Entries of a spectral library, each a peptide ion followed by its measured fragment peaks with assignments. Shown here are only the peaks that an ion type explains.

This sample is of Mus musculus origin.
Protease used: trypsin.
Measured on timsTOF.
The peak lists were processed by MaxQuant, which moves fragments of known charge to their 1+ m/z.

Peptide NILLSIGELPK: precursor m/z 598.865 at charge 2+
84.045 110 immonium E-H2O
84.081 92 immonium K-NH3
86.097 999 immonium L/I
87.056 44 a1
102.055 115 immonium E
129.102 173 y1-H2O
130.086 55 y1-NH3
147.113 82 y1
200.139 410 a2
228.134 206 b2
244.165 108 y2
341.218 76 b3
543.317 29 y5
743.431 80 y7
856.512 82 y8
969.593 108 y9
ID confidence: 99%